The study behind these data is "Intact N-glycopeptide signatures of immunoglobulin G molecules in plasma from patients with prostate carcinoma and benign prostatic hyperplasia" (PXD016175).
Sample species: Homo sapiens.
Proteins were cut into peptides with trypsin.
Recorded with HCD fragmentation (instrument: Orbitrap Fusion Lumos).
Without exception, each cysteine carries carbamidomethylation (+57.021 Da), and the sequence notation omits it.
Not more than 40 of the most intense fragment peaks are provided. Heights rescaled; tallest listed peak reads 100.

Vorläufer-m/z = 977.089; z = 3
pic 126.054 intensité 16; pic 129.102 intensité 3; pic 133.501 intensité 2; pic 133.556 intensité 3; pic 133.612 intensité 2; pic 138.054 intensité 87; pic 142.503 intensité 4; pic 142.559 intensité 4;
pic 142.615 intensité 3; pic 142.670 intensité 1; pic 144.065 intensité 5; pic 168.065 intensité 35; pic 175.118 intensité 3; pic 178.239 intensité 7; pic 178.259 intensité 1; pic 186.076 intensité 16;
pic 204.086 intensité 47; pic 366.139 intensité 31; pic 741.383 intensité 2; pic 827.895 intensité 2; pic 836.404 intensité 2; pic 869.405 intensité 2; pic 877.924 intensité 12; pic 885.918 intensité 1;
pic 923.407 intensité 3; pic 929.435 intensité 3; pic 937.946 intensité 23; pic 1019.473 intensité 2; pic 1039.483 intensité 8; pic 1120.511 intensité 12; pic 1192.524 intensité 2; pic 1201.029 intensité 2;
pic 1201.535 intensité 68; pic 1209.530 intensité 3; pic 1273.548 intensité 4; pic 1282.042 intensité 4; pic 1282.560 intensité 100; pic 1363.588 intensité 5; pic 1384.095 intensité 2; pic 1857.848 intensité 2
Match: none found